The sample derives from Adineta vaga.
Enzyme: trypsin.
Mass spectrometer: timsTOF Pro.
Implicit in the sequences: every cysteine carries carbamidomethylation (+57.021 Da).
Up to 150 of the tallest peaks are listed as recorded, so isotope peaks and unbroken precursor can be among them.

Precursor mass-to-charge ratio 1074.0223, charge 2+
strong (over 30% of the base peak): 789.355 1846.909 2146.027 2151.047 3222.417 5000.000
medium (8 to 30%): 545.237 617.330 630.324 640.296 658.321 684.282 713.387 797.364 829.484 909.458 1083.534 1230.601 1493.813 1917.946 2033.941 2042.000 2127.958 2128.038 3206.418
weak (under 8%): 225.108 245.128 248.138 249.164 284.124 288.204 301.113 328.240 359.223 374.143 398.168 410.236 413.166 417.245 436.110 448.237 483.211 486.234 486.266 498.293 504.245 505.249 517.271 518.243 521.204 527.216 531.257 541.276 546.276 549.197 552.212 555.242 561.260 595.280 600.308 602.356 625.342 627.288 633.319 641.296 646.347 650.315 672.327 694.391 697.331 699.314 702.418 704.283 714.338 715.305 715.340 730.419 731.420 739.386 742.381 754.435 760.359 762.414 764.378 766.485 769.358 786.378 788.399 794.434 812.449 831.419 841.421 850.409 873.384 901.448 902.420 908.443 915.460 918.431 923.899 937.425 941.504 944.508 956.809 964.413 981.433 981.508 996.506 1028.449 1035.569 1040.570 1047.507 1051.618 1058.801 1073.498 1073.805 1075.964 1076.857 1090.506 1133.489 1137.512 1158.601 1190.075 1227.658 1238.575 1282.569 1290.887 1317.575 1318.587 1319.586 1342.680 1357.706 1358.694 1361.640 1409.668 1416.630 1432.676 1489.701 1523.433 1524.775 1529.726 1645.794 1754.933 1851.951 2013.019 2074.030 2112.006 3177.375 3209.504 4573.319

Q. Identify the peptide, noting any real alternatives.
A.
1) NDAPFIGAM(ox)FASDTLYELR - highly likely, 90%

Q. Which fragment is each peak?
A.
- 288.204: y2
- 301.113: b3
- 398.168: b4
- 417.245: y3
- 545.237: b5
- 630.324: a6
- 658.321: b6
- 672.327: y11-H2O++
- 697.331: b7-H2O
- 769.358: b8-NH3
- 786.378: b8
- 794.434: y6
- 909.458: y7
- 996.506: y8
- 1361.640: y11
- 1432.676: y12
- 1489.701: y13
- 1846.909: y16
- 1917.946: y17